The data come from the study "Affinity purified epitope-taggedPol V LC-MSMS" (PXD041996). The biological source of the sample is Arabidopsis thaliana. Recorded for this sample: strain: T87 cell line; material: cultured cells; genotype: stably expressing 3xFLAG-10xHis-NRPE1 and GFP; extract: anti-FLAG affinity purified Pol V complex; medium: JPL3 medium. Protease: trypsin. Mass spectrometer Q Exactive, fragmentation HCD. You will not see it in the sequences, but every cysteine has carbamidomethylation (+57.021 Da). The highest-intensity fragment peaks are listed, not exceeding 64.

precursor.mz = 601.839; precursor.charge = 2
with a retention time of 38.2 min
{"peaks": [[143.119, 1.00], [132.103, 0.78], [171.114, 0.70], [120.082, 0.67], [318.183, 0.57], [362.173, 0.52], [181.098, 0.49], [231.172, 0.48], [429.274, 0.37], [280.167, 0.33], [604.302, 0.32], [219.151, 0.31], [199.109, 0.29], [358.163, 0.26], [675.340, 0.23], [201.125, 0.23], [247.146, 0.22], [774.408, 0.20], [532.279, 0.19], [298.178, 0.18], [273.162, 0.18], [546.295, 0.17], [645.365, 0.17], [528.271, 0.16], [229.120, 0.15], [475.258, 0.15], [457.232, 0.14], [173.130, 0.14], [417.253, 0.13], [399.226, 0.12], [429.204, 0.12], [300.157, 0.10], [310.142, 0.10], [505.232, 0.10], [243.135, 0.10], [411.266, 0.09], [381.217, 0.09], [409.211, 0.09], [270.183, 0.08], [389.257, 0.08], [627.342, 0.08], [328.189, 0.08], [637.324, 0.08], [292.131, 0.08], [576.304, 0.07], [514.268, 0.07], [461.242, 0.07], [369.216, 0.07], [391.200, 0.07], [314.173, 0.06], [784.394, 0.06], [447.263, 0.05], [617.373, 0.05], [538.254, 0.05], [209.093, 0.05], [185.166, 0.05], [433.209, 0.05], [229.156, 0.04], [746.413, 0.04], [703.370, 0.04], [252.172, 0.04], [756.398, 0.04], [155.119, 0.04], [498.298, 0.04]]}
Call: AVFVDLEPTVI
Confidence in the match: 99%
Runners-up: none
PTMs: none
Chemical formula: C57H91N11O17
Observed mass: 1201.663 Da
Cleavage: one end was not made by the enzyme
Ions assigned: a2 (143.119); y1 (132.103); b2 (171.114); imm(F) (120.082); b3 (318.183); int(FVD) (362.173); int(PT-H2O) (181.098); y2 (231.172); y4 (429.274); int(PTV-H2O) (280.167); int(VF-CO) (219.151); int(PT) (199.109); int(DLE) (358.163); int(TV) (201.125); int(VF) (247.146); b7 (774.408); b5 (532.279); int(PTV) (298.178); b6 (645.365); int(DL) (229.120); int(FVDL) (475.258); int(VDLE) (457.232); int(TV-CO) (173.130); b4 (417.253); int(LE) (243.135); y4-H2O (411.266); a4 (389.257); int(VDL) (328.189); b5-H2O (514.268); int(VFVD) (461.242); a6 (617.373); a7 (746.413); b7-H2O (756.398)